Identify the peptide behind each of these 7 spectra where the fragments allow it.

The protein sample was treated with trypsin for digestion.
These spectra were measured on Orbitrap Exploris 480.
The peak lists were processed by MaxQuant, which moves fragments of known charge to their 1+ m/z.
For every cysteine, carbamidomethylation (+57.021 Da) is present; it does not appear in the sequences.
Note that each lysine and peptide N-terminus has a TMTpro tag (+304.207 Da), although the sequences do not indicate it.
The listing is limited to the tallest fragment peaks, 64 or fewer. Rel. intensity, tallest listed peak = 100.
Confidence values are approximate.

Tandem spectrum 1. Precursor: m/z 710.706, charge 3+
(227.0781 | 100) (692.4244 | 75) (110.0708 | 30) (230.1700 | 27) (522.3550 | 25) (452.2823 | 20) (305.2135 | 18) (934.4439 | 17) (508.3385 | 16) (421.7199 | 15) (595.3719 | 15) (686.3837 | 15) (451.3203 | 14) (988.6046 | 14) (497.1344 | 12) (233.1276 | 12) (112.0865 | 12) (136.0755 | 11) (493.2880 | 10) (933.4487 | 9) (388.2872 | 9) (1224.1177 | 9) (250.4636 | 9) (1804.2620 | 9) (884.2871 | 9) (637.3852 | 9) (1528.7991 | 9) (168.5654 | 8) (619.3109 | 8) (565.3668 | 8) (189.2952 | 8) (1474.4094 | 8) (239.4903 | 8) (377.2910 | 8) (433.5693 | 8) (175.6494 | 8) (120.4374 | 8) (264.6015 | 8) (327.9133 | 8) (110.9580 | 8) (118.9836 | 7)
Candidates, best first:
  FYACSMLPYPSGK with an M+1 precursor (near certain, 99%)
Chemical formula: C86[13C]14H151N17[15N]4O25S2 | Calculated monoisotopic mass: 2128.0983 Da
Peak annotations:
(227.0781 | 100)[?] (692.4244 | 75)[y_4] (110.0708 | 30)[?] (230.1700 | 27)[?] (522.3550 | 25)[?] (452.2823 | 20)[b_1] (305.2135 | 18)[intact tag] (934.4439 | 17)[b_5 isotope] (508.3385 | 16)[y_2] (421.7199 | 15)[?] (595.3719 | 15)[y_3] (686.3837 | 15)[b_3] (451.3203 | 14)[y_1] (988.6046 | 14)[?] (497.1344 | 12)[?] (233.1276 | 12)[?] (112.0865 | 12)[?] (136.0755 | 11)[Imm-Y] (493.2880 | 10)[?] (933.4487 | 9)[b_5] (388.2872 | 9)[?] (1224.1177 | 9)[?] (250.4636 | 9)[?] (1804.2620 | 9)[?] (884.2871 | 9)[?] (637.3852 | 9)[?] (1528.7991 | 9)[?] (168.5654 | 8)[?] (619.3109 | 8)[?] (565.3668 | 8)[?] (189.2952 | 8)[?] (1474.4094 | 8)[?] (239.4903 | 8)[?] (377.2910 | 8)[?] (433.5693 | 8)[?] (175.6494 | 8)[?] (120.4374 | 8)[?] (264.6015 | 8)[?] (327.9133 | 8)[?] (110.9580 | 8)[?] (118.9836 | 7)[?]

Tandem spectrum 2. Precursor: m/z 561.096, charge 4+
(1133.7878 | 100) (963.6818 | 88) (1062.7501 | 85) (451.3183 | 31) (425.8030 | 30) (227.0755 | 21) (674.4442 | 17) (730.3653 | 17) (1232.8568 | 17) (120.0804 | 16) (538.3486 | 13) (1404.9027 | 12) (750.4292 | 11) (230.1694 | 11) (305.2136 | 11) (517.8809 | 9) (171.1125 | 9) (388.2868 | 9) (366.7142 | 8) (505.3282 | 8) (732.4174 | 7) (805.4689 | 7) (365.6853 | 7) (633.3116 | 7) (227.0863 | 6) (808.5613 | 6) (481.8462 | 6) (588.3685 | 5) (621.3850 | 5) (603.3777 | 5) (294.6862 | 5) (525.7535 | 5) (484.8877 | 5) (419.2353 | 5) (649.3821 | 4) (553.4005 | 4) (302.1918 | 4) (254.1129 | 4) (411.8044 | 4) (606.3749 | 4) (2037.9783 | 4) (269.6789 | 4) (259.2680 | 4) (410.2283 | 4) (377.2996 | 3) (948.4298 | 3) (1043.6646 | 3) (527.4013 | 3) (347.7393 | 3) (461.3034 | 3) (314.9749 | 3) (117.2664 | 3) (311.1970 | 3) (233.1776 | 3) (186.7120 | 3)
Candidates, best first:
  KILVAVDGSET(-h2o)SK (very likely, 90%)
Chemical formula: C82[13C]21H176N18[15N]6O29 | Calculated monoisotopic mass: 2240.3562 Da
Peak annotations:
(1133.7878 | 100)[b_5] (963.6818 | 88)[b_3] (1062.7501 | 85)[b_4] (451.3183 | 31)[y_1] (425.8030 | 30)[b_2++] (227.0755 | 21)[?] (674.4442 | 17)[b_7++] (730.3653 | 17)[?] (1232.8568 | 17)[b_6] (120.0804 | 16)[?] (538.3486 | 13)[y_2] (1404.9027 | 12)[b_8] (750.4292 | 11)[y_4] (230.1694 | 11)[?] (305.2136 | 11)[intact tag] (517.8809 | 9)[?] (171.1125 | 9)[internal-VA] (388.2868 | 9)[?] (366.7142 | 8)[y_4-H2O++] (505.3282 | 8)[?] (732.4174 | 7)[y_4-H2O] (805.4689 | 7)[?] (365.6853 | 7)[?] (633.3116 | 7)[?] (227.0863 | 6)[?] (808.5613 | 6)[?] (481.8462 | 6)[?] (588.3685 | 5)[?] (621.3850 | 5)[y_3] (603.3777 | 5)[y_3-H2O] (294.6862 | 5)[?] (525.7535 | 5)[?] (484.8877 | 5)[?] (419.2353 | 5)[y_5++] (649.3821 | 4)[?] (553.4005 | 4)[?] (302.1918 | 4)[y_3-H2O++] (254.1129 | 4)[?] (411.8044 | 4)[?] (606.3749 | 4)[?] (2037.9783 | 4)[?] (269.6789 | 4)[y_2++] (259.2680 | 4)[?] (410.2283 | 4)[y_5-H2O++] (377.2996 | 3)[?] (948.4298 | 3)[?] (1043.6646 | 3)[?] (527.4013 | 3)[?] (347.7393 | 3)[?] (461.3034 | 3)[?] (314.9749 | 3)[?] (117.2664 | 3)[?] (311.1970 | 3)[y_3++] (233.1776 | 3)[?] (186.7120 | 3)[?]

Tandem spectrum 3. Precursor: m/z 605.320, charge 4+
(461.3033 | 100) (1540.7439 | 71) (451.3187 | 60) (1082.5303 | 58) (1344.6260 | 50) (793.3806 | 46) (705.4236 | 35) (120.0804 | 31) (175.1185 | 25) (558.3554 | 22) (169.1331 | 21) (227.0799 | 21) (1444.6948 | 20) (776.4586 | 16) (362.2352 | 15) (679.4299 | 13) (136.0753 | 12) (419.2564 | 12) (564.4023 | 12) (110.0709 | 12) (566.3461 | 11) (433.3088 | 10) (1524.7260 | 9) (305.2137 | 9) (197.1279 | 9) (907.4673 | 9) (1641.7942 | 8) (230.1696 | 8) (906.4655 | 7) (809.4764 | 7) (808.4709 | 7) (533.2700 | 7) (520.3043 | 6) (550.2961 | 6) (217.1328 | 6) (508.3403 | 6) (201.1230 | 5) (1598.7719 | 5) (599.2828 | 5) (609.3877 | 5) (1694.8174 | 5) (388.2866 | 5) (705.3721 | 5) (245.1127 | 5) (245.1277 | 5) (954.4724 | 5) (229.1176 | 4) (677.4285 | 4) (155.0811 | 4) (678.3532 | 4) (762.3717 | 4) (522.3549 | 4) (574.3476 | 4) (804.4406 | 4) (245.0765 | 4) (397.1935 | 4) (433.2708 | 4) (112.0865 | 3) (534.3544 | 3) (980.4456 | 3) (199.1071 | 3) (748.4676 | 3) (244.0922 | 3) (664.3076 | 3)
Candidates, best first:
  GVPFATPVFDGAHEDEIRR with an M+1 precursor (near certain, 99%)
Chemical formula: C102[13C]7H166N28[15N]2O32 | Calculated monoisotopic mass: 2416.2460 Da
Peak annotations:
(461.3033 | 100)[b_2] (1540.7439 | 71)[y_13] (451.3187 | 60)[?] (1082.5303 | 58)[y_9] (1344.6260 | 50)[y_11] (793.3806 | 46)[?] (705.4236 | 35)[b_4] (120.0804 | 31)[Imm-F] (175.1185 | 25)[y_1] (558.3554 | 22)[b_3] (169.1331 | 21)[internal-VP-CO] (227.0799 | 21)[?] (1444.6948 | 20)[?] (776.4586 | 16)[b_5] (362.2352 | 15)[b_1] (679.4299 | 13)[?] (136.0753 | 12)[?] (419.2564 | 12)[?] (564.4023 | 12)[?] (110.0709 | 12)[Imm-H] (566.3461 | 11)[?] (433.3088 | 10)[a_2] (1524.7260 | 9)[?] (305.2137 | 9)[intact tag] (197.1279 | 9)[internal-VP] (907.4673 | 9)[?] (1641.7942 | 8)[y_14] (230.1696 | 8)[?] (906.4655 | 7)[?] (809.4764 | 7)[?] (808.4709 | 7)[?] (533.2700 | 7)[?] (520.3043 | 6)[?] (550.2961 | 6)[?] (217.1328 | 6)[internal-PF-CO] (508.3403 | 6)[?] (201.1230 | 5)[?] (1598.7719 | 5)[?] (599.2828 | 5)[y_10++] (609.3877 | 5)[?] (1694.8174 | 5)[y_15-H2O] (388.2866 | 5)[?] (705.3721 | 5)[?] (245.1127 | 5)[?] (245.1277 | 5)[internal-PF] (954.4724 | 5)[y_7] (229.1176 | 4)[?] (677.4285 | 4)[a_4] (155.0811 | 4)[?] (678.3532 | 4)[?] (762.3717 | 4)[?] (522.3549 | 4)[?] (574.3476 | 4)[?] (804.4406 | 4)[?] (245.0765 | 4)[internal-ED] (397.1935 | 4)[?] (433.2708 | 4)[?] (112.0865 | 3)[Imm-R-NH3] (534.3544 | 3)[?] (980.4456 | 3)[?] (199.1071 | 3)[internal-TP] (748.4676 | 3)[a_5] (244.0922 | 3)[internal-DGA] (664.3076 | 3)[y_11-NH3++]

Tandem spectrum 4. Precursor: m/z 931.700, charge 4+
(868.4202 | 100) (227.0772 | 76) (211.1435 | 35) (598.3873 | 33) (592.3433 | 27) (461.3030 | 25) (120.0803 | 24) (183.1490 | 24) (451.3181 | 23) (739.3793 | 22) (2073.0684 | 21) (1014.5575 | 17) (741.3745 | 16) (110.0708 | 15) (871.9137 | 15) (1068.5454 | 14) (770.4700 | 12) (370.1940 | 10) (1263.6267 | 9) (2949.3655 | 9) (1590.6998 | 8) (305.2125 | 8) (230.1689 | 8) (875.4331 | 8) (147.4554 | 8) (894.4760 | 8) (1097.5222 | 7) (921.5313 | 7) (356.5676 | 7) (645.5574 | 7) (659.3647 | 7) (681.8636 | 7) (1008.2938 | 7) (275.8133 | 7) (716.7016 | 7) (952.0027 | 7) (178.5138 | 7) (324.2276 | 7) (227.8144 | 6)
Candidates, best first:
  GVMM(ox)EIEDCAFPLLAGMQAHSDPMTAFK with an M+2 precursor (toss-up, 55%)
  GVMM(ox)EIEDCAFPLLAGMQ(deam)AHSDPMTAFK with an M+1 precursor (long shot, 35%)
The 1 Da shift has two readings: isotope or deamidation.
Peak annotations, assuming the first:
(868.4202 | 100)[b_5] (227.0772 | 76)[?] (211.1435 | 35)[internal-PL] (598.3873 | 33)[y_2] (592.3433 | 27)[b_3] (461.3030 | 25)[b_2] (120.0803 | 24)[Imm-F] (183.1490 | 24)[internal-PL-CO] (451.3181 | 23)[y_1] (739.3793 | 22)[b_4] (2073.0684 | 21)[?] (1014.5575 | 17)[?] (741.3745 | 16)[?] (110.0708 | 15)[Imm-H] (871.9137 | 15)[?] (1068.5454 | 14)[?] (770.4700 | 12)[y_4] (370.1940 | 10)[?] (1263.6267 | 9)[?] (2949.3655 | 9)[?] (1590.6998 | 8)[?] (305.2125 | 8)[intact tag] (230.1689 | 8)[?] (875.4331 | 8)[?] (147.4554 | 8)[?] (894.4760 | 8)[?] (1097.5222 | 7)[?] (921.5313 | 7)[?] (356.5676 | 7)[?] (645.5574 | 7)[?] (659.3647 | 7)[?] (681.8636 | 7)[?] (1008.2938 | 7)[?] (275.8133 | 7)[?] (716.7016 | 7)[?] (952.0027 | 7)[?] (178.5138 | 7)[?] (324.2276 | 7)[internal-PLL] (227.8144 | 6)[?]

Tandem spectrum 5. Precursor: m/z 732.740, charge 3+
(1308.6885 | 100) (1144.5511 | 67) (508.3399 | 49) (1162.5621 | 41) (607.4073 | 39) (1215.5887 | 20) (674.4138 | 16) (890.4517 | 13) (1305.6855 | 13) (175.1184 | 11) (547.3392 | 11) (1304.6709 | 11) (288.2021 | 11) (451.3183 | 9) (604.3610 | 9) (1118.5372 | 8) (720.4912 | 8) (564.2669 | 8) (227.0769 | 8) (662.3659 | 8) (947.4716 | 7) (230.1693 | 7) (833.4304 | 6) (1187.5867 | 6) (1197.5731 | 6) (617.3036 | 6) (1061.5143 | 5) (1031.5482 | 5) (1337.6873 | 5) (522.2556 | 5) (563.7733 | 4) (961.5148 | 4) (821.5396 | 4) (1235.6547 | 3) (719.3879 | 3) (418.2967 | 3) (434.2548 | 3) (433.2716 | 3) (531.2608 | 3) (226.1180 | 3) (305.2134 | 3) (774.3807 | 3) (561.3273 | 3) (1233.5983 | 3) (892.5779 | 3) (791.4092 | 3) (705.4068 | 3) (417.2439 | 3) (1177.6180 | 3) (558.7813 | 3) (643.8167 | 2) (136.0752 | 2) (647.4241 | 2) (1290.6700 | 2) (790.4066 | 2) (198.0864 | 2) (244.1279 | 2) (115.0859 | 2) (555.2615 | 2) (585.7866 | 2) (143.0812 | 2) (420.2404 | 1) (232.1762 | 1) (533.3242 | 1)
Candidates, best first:
  ELN(deam)GNGGNTAAATLVGK (near certain, 99%)
Chemical formula: C81[13C]14H160N22[15N]4O32 | Calculated monoisotopic mass: 2195.2043 Da
Peak annotations:
(1308.6885 | 100)[?] (1144.5511 | 67)[b_9-H2O] (508.3399 | 49)[y_2] (1162.5621 | 41)[b_9] (607.4073 | 39)[y_3] (1215.5887 | 20)[b_10-H2O] (674.4138 | 16)[?] (890.4517 | 13)[b_6] (1305.6855 | 13)[?] (175.1184 | 11)[?] (547.3392 | 11)[b_2] (1304.6709 | 11)[?] (288.2021 | 11)[?] (451.3183 | 9)[y_1] (604.3610 | 9)[?] (1118.5372 | 8)[?] (720.4912 | 8)[y_4] (564.2669 | 8)[?] (227.0769 | 8)[?] (662.3659 | 8)[b_3] (947.4716 | 7)[b_7] (230.1693 | 7)[?] (833.4304 | 6)[b_5] (1187.5867 | 6)[?] (1197.5731 | 6)[?] (617.3036 | 6)[?] (1061.5143 | 5)[b_8] (1031.5482 | 5)[?] (1337.6873 | 5)[?] (522.2556 | 5)[?] (563.7733 | 4)[?] (961.5148 | 4)[?] (821.5396 | 4)[y_5] (1235.6547 | 3)[?] (719.3879 | 3)[b_4] (418.2967 | 3)[?] (434.2548 | 3)[b_1] (433.2716 | 3)[?] (531.2608 | 3)[?] (226.1180 | 3)[internal-TAA-H2O] (305.2134 | 3)[intact tag] (774.3807 | 3)[?] (561.3273 | 3)[?] (1233.5983 | 3)[b_10] (892.5779 | 3)[y_6] (791.4092 | 3)[?] (705.4068 | 3)[?] (417.2439 | 3)[?] (1177.6180 | 3)[?] (558.7813 | 3)[?] (643.8167 | 2)[?] (136.0752 | 2)[?] (647.4241 | 2)[?] (1290.6700 | 2)[?] (790.4066 | 2)[?] (198.0864 | 2)[?] (244.1279 | 2)[internal-TAA] (115.0859 | 2)[internal-AA-CO] (555.2615 | 2)[?] (585.7866 | 2)[?] (143.0812 | 2)[internal-AA] (420.2404 | 1)[?] (232.1762 | 1)[?] (533.3242 | 1)[?]

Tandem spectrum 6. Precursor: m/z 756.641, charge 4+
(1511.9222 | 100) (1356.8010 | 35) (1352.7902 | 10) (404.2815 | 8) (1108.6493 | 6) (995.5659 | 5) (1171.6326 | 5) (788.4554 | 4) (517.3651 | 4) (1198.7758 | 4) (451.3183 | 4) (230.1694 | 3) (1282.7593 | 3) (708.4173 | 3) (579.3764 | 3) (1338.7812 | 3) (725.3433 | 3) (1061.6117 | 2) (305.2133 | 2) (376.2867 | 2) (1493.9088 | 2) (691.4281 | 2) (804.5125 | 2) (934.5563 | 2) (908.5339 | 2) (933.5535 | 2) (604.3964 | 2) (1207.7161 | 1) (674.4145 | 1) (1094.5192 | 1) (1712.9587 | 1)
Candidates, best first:
  M(ox)SDAPLTDCPACN(deam)APAFKK (toss-up, 60%)
  something unlisted (toss-up, 40%)
Peak annotations:
(1511.9222 | 100)[?] (1356.8010 | 35)[?] (1352.7902 | 10)[?] (404.2815 | 8)[?] (1108.6493 | 6)[?] (995.5659 | 5)[?] (1171.6326 | 5)[?] (788.4554 | 4)[?] (517.3651 | 4)[?] (1198.7758 | 4)[y_5] (451.3183 | 4)[y_1] (230.1694 | 3)[?] (1282.7593 | 3)[?] (708.4173 | 3)[?] (579.3764 | 3)[?] (1338.7812 | 3)[?] (725.3433 | 3)[b_4] (1061.6117 | 2)[?] (305.2133 | 2)[intact tag] (376.2867 | 2)[?] (1493.9088 | 2)[?] (691.4281 | 2)[?] (804.5125 | 2)[?] (934.5563 | 2)[?] (908.5339 | 2)[?] (933.5535 | 2)[?] (604.3964 | 2)[?] (1207.7161 | 1)[?] (674.4145 | 1)[?] (1094.5192 | 1)[?] (1712.9587 | 1)[y_10]

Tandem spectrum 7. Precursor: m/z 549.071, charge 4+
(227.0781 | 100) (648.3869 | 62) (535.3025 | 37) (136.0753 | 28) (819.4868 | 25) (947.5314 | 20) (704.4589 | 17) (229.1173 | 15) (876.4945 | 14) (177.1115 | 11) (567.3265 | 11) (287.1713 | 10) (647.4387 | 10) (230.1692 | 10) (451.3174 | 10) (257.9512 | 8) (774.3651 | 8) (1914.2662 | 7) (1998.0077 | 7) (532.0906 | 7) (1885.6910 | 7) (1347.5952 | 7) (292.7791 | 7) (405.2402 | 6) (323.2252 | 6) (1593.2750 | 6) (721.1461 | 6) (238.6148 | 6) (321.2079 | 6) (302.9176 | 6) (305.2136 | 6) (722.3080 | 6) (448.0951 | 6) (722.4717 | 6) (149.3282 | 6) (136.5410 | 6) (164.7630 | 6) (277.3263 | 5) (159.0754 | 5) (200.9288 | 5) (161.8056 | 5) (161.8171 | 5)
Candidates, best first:
  TELIDAIASGVDGLT(-h2o)K (very likely, 85%)
  something unlisted (long shot, 15%)
Chemical formula: C85[13C]14H167N19[15N]4O31 | Calculated monoisotopic mass: 2192.2549 Da
Peak annotations:
(227.0781 | 100)[?] (648.3869 | 62)[b_3] (535.3025 | 37)[b_2] (136.0753 | 28)[?] (819.4868 | 25)[y_5] (947.5314 | 20)[b_6] (704.4589 | 17)[y_4] (229.1173 | 15)[?] (876.4945 | 14)[b_5] (177.1115 | 11)[?] (567.3265 | 11)[y_9++] (287.1713 | 10)[?] (647.4387 | 10)[y_3] (230.1692 | 10)[?] (451.3174 | 10)[y_1] (257.9512 | 8)[?] (774.3651 | 8)[?] (1914.2662 | 7)[?] (1998.0077 | 7)[?] (532.0906 | 7)[?] (1885.6910 | 7)[?] (1347.5952 | 7)[?] (292.7791 | 7)[?] (405.2402 | 6)[?] (323.2252 | 6)[?] (1593.2750 | 6)[?] (721.1461 | 6)[?] (238.6148 | 6)[?] (321.2079 | 6)[?] (302.9176 | 6)[?] (305.2136 | 6)[intact tag] (722.3080 | 6)[?] (448.0951 | 6)[?] (722.4717 | 6)[?] (149.3282 | 6)[?] (136.5410 | 6)[?] (164.7630 | 6)[?] (277.3263 | 5)[?] (159.0754 | 5)[?] (200.9288 | 5)[?] (161.8056 | 5)[?] (161.8171 | 5)[?]